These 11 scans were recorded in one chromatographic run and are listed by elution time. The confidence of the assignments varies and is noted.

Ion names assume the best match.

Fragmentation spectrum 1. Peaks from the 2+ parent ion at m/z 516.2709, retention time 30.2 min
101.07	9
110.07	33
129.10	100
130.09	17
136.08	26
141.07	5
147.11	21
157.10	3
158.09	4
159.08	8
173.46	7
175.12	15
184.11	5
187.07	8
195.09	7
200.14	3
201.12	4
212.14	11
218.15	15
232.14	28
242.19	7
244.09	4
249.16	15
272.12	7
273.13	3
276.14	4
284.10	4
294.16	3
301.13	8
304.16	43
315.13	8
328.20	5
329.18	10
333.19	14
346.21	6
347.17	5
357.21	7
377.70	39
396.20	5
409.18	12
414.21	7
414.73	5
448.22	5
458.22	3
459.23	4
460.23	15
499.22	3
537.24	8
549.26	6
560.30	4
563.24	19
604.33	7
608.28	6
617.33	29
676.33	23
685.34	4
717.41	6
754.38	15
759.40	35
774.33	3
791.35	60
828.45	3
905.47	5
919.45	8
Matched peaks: 147.11 (y1 +K); 218.15 (y2 +A); 604.33 (y5 +KEE); 717.41 (y6 +L); 187.07 (b2 +GE); 315.13 (b3 +Q); 129.10 (y1-H2O); 130.09 (y1-NH3); 200.14 (y2-H2O); 201.12 (y2-NH3); 329.18 (y3-H2O); 458.22 (y4-H2O); 294.16 (y5-NH3^2); 828.45 (y7-NH3); 414.73 (y7-NH3^2); 159.08 (a2); 101.07 (immonium Q)
Best candidate: GEQLKEEAK
Match probability: 85%
Intensity explained: 28%
Precursor neutral mass: 1030.527 Da
Specificity: one end was not made by the enzyme

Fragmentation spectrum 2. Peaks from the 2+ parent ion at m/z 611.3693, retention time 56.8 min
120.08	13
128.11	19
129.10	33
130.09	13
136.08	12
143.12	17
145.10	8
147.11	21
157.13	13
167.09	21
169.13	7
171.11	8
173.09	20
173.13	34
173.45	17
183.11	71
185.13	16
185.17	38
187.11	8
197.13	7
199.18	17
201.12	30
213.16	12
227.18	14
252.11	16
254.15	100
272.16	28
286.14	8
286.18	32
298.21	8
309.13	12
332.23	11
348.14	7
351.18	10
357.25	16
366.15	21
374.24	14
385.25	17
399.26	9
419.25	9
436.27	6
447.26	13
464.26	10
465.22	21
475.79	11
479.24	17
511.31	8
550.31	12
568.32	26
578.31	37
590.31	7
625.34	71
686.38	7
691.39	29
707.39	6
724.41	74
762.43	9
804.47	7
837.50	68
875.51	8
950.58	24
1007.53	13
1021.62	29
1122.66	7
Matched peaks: 147.11 (y1 +K); 374.24 (y3 +NI); 568.32 (y4 +H(+57.02)); 625.34 (y5 +G); 724.41 (y6 +V); 837.50 (y7 +L); 419.25 (y7^2); 950.58 (y8 +L); 475.79 (y8^2); 1021.62 (y9 +A); 511.31 (y9^2); 1122.66 (y10 +T); 201.12 (b2 +VT); 272.16 (b3 +A); 385.25 (b4 +L); 129.10 (y1-H2O); 130.09 (y1-NH3); 550.31 (y4-H2O); 707.39 (y6-NH3); 183.11 (b2-H2O); 254.15 (b3-H2O); 173.13 (a2); 357.25 (a4); 145.10 (internal TA-CO); 157.13 (internal AL-CO); 173.09 (internal TA); 185.13 (internal AL); 185.17 (internal LV-CO); 199.18 (internal LL-CO); 213.16 (internal LV); 227.18 (internal LL); 252.11 (internal GH(+57.02)); 286.18 (internal TAL); 298.21 (internal ALL); 309.13 (internal H(+57.02)N); 351.18 (internal VGH(+57.02)); 366.15 (internal GH(+57.02)N); 399.26 (internal TALL); 464.26 (internal LVGH(+57.02)); 465.22 (internal VGH(+57.02)N); 479.24 (internal GH(+57.02)NI)
Best candidate: VTALLVGH(+57.02)NIK
Match probability: 90%
Intensity explained: 78%
Precursor neutral mass: 1220.724 Da

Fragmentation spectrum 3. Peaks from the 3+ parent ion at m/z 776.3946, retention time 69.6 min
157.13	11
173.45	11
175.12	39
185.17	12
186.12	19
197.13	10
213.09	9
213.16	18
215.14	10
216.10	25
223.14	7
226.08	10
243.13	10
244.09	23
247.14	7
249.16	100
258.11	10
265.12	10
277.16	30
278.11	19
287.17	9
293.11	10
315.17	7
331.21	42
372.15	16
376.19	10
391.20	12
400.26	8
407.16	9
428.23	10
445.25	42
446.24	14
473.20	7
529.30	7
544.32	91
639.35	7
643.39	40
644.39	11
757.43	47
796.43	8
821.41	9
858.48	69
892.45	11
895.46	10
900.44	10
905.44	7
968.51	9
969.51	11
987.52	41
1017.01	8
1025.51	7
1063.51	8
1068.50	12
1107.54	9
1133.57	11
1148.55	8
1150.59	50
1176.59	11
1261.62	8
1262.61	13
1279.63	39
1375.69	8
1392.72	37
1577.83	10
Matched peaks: 175.12 (y1 +R); 331.21 (y3 +GV); 445.25 (y4 +N); 544.32 (y5 +V); 643.39 (y6 +V); 757.43 (y7 +N); 858.48 (y8 +T); 987.52 (y9 +E); 1150.59 (y10 +Y); 1279.63 (y11 +E); 1392.72 (y12 +L); 1577.83 (y14 +GK); 1025.51 (y18^2); 277.16 (b2 +LY); 391.20 (b3 +N); 1176.59 (b10); 428.23 (y4-NH3); 969.51 (y9-H2O); 1133.57 (y10-NH3); 1261.62 (y11-H2O); 1262.61 (y11-NH3); 1375.69 (y12-NH3); 895.46 (y16-NH3^2); 1017.01 (y18-NH3^2); 249.16 (a2); 186.12 (internal GK); 215.14 (internal LE-CO); 216.10 (internal TN); 226.08 (internal NE-H2O); 243.13 (internal LE); 244.09 (internal NE); 258.11 (internal EQ); 265.12 (internal EY-CO); 278.11 (internal YN); 287.17 (internal TGK); 293.11 (internal EY); 315.17 (internal TNV); 372.15 (internal NEQ); 400.26 (internal TGKL); 407.16 (internal YNE); 473.20 (internal NEQT)
Best candidate: LYNEQTGKLEYETNVVNGVR via the M+1 peak
Match probability: 99%
Intensity explained: 82%
Precursor neutral mass: 2326.162 Da (M+1 peak)

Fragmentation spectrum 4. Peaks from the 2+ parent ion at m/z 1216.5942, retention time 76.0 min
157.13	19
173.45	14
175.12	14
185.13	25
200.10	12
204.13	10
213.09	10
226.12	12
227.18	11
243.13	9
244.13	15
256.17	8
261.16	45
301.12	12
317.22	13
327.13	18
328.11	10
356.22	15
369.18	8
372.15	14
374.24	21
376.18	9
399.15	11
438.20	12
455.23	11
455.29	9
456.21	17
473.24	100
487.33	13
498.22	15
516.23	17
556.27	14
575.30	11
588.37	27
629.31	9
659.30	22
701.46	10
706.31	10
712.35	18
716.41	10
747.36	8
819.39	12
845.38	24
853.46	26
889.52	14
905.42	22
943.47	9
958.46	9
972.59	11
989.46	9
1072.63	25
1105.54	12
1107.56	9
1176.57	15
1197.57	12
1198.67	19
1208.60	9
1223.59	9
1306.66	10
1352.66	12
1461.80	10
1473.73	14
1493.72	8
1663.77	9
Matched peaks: 261.16 (y2 +NK); 376.18 (y3 +D); 473.24 (y4 +P); 659.30 (y6 +GE); 845.38 (y7 +W); 958.46 (y8 +I); 1223.59 (y10 +HQ); 1663.77 (y14); 185.13 (b2 +AI); 256.17 (b3 +A); 556.27 (b6 +QGD); 1107.56 (b11); 1208.60 (b12 +T); 1473.73 (b14 +HQ); 244.13 (y2-NH3); 455.23 (y4-H2O); 456.21 (y4-NH3); 157.13 (a2); 301.12 (internal QGD); 327.13 (internal PDN); 372.15 (internal AQGD); 399.15 (internal GEPD)
Best candidate: AIAQGDLVAMHTHQIWGEPDNK via the M+1 peak
Match probability: 99%
Intensity explained: 43%
Precursor neutral mass: 2431.174 Da (M+1 peak)

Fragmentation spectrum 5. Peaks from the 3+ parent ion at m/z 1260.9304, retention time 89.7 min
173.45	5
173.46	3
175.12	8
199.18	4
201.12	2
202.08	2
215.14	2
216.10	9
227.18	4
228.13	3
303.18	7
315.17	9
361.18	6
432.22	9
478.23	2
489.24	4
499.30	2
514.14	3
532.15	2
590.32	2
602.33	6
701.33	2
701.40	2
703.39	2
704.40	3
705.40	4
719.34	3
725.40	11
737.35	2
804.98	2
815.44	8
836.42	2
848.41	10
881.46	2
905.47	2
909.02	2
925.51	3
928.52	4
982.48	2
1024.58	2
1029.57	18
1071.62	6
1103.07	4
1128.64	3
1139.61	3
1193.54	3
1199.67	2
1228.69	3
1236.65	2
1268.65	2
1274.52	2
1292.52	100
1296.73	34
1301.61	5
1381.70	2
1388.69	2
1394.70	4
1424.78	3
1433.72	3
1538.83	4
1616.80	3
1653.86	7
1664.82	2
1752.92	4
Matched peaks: 175.12 (y1 +R); 499.30 (y4 +LNP); 725.40 (y6 +PE); 925.51 (y8 +SI); 1024.58 (y9 +V); 1139.61 (y10 +D); 1268.65 (y11 +E); 1616.80 (y14 +PNH); 227.18 (b2 +LI); 1388.69 (y12-NH3); 199.18 (a2)
Best candidate: LIINDGKNDYLYSENYSC(+57.02)PNHEDVSIPELNPR via the M+2 peak
Match probability: 80%
Precursor neutral mass: 3779.769 Da (M+2 peak)

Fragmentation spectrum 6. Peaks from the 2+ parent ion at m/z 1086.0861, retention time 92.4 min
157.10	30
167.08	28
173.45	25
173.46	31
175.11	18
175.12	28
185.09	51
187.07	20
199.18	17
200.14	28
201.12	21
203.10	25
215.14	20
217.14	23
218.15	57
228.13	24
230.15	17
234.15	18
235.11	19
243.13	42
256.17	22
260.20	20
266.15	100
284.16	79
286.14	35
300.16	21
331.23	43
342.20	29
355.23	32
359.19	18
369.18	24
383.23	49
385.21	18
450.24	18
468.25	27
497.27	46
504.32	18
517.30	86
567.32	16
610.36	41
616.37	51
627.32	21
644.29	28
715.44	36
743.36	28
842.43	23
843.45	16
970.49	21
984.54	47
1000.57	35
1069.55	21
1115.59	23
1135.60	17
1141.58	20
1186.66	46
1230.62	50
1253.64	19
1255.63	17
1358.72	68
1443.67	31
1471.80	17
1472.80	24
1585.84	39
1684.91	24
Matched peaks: 218.15 (y2 +AK); 331.23 (y3 +I); 517.30 (y5 +GE); 616.37 (y6 +V); 715.44 (y7 +V); 1000.57 (y10 +GEV); 1115.59 (y11 +N(+0.98)); 1230.62 (y12 +D); 1358.72 (y13 +K); 1471.80 (y14 +I); 1585.84 (y15 +N); 1684.91 (y16 +V); 984.54 (y19^2 +PSV); 203.10 (b2 +TT); 300.16 (b3 +P); 200.14 (y2-H2O); 201.12 (y2-NH3); 185.09 (b2-H2O); 369.18 (b4-H2O); 468.25 (b5-H2O); 567.32 (b6-H2O); 175.11 (a2); 256.17 (internal VVG); 266.15 (internal PSV-H2O); 284.16 (internal PSV); 286.14 (internal TPS); 355.23 (internal VVVG); 383.23 (internal PSVV); 385.21 (internal TPSV); 497.27 (internal PSVVN); 610.36 (internal PSVVNI); 1472.80 (y14 isotope)
Best candidate: TTPSVVNIKDN(+0.98)GEVVVGEIAK via the M+1 peak
Match probability: 90%
Intensity explained: 62%
Precursor neutral mass: 2170.158 Da (M+1 peak)

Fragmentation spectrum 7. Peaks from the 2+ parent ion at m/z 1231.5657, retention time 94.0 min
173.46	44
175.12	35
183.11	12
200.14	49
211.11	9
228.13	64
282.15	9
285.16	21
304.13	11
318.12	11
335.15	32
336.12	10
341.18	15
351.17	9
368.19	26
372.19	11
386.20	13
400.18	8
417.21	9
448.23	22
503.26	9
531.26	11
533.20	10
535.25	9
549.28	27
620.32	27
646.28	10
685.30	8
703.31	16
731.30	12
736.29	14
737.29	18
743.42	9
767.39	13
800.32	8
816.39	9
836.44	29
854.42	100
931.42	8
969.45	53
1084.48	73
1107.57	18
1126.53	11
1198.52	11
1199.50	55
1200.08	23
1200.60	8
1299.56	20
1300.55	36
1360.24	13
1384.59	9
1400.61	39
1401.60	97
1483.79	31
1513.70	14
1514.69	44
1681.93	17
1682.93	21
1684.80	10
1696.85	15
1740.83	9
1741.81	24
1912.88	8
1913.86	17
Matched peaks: 175.12 (y1 +R); 335.15 (y2 +C(+57.02)); 448.23 (y3 +I); 549.28 (y4 +T); 620.32 (y5 +A); 767.39 (y6 +F); 854.42 (y7 +S); 969.45 (y8 +D); 1084.48 (y9 +D); 1199.50 (y10 +N(+0.98)); 1300.55 (y11 +T); 1401.60 (y12 +T); 1514.69 (y13 +I); 1684.80 (y15 +GL); 1741.81 (y16 +G); 228.13 (b2 +NL); 285.16 (b3 +G); 386.20 (b4 +T); 1913.86 (b19); 318.12 (y2-NH3); 211.11 (b2-NH3); 368.19 (b4-H2O); 531.26 (b5-H2O); 703.31 (b7-H2O); 931.42 (b10-NH3); 200.14 (a2); 336.12 (internal YGD)
Best candidate: NLGTYGDGGLITTN(+0.98)DDSFATIC(+57.02)R
Match probability: 95%
Intensity explained: 63%
Precursor neutral mass: 2461.117 Da

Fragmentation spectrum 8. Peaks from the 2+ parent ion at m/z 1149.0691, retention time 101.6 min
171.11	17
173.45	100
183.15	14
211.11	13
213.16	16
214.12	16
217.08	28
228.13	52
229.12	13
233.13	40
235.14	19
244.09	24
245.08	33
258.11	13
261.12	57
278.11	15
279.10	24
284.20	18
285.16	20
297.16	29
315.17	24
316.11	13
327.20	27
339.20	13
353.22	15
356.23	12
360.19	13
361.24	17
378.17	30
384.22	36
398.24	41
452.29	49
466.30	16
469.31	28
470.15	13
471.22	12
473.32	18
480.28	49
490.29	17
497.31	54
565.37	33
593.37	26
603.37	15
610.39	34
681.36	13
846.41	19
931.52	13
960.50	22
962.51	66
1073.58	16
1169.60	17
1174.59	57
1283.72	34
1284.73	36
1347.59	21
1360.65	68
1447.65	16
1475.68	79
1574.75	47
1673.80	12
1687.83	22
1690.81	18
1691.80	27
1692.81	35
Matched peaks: 361.24 (y3 +TLK); 490.29 (y4 +E); 603.37 (y5 +I); 960.50 (y8 +NQD); 1073.58 (y9 +L); 1283.72 (y11 +PI); 228.13 (b2 +LN); 315.17 (b3 +S); 211.11 (b2-NH3); 297.16 (b3-H2O); 1284.73 (y11 isotope)
Best candidate: LNSFYNNC(+57.02)PILNQDIETLK via the M+1 peak
Match probability: 85%
Intensity explained: 15%
Precursor neutral mass: 2296.124 Da (M+1 peak)

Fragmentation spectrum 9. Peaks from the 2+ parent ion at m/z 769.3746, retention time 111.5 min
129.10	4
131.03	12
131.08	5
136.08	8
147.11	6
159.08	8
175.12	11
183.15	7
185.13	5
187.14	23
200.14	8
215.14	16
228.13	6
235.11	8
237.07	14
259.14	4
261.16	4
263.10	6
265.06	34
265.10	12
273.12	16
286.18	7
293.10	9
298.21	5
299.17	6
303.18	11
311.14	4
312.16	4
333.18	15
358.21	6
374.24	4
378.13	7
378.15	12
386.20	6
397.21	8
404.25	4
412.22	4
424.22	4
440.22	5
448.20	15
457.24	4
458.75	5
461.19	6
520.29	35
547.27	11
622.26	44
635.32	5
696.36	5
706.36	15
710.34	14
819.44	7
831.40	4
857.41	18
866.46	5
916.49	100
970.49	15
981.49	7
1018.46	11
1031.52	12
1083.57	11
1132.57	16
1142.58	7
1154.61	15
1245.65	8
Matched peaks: nothing assigned
Best candidate: none found
Precursor neutral mass: 1536.735 Da

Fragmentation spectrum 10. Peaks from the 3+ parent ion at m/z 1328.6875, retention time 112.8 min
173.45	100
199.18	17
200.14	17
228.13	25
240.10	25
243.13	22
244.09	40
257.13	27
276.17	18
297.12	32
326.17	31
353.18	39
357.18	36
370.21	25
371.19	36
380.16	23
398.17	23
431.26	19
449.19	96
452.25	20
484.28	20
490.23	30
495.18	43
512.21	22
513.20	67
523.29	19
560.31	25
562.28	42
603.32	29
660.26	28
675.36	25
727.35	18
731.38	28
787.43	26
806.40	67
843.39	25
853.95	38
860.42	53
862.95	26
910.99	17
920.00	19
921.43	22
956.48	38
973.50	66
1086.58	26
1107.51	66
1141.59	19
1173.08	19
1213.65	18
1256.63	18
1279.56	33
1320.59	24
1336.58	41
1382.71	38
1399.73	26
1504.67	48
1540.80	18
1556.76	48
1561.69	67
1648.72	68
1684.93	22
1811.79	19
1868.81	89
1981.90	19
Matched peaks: 431.26 (y4); 560.31 (y5 +E); 787.43 (y7 +NI); 1556.76 (y14); 257.13 (b2 +QQ); 370.21 (b3 +L); 1399.73 (b12); 862.95 (b15^2 +PVE); 1213.65 (b21^2); 240.10 (b2-NH3); 353.18 (b3-NH3); 452.25 (b4-NH3); 523.29 (b5-NH3); 1382.71 (b12-NH3); 853.95 (b15-H2O^2); 910.99 (b16-NH3^2)
Best candidate: QQLVAVVDRFENPVEIVVFKDPNNEESVNIENAVK via the M+2 peak
Match probability: 55%
Precursor neutral mass: 3983.041 Da (M+2 peak)

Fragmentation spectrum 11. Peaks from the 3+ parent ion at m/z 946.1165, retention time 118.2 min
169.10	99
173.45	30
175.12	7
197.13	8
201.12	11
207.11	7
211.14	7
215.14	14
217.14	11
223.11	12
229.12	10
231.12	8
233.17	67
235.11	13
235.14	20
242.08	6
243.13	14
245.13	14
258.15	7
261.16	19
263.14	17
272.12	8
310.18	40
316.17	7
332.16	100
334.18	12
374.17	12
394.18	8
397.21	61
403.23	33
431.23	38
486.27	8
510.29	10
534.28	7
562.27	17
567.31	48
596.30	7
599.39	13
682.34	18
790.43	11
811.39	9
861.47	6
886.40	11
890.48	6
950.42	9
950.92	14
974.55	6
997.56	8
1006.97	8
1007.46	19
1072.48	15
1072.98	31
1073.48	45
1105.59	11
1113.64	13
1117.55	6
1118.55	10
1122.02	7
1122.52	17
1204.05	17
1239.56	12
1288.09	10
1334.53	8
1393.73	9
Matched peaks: 310.18 (y2 +YK); 397.21 (y3 +S); 510.29 (y4 +I); 567.31 (y5 +G); 682.34 (y6 +N(+0.98)); 811.39 (y7 +E); 886.40 (y15^2); 950.92 (y16^2 +E); 1007.46 (y17^2 +L); 1072.98 (y18^2 +M); 1122.52 (y19^2 +V); 1204.05 (y20^2 +Y); 1239.56 (y21^2 +A); 1288.09 (y22^2 +P); 261.16 (b2 +LF); 233.17 (a2); 258.15 (internal GIS); 316.17 (internal FPA); 332.16 (internal PAY); 334.18 (internal AYV); 374.17 (internal MLE); 394.18 (internal YVM); 431.23 (internal PAYV); 562.27 (internal PAYVM); 1073.48 (y18^2 isotope)
Best candidate: LFPAYVMLEMEATREENEN(+0.98)GISYK via the M+1 peak
Match probability: 90%
Intensity explained: 56%
Precursor neutral mass: 2835.328 Da (M+1 peak)

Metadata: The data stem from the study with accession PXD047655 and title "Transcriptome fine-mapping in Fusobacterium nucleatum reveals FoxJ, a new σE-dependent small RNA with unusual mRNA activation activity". Origin (species): Fusobacterium nucleatum subsp. nucleatum ATCC 23726. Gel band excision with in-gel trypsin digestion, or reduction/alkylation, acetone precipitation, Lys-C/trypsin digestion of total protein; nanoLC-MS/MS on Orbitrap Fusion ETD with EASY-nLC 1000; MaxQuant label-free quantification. Sample conditions: strain: ATCC 23726; material: cells; genome: NZ_CP028109.1. The proteins underwent trypsin digestion. Mass spectrometer: Orbitrap Fusion. Fragmentation method: HCD.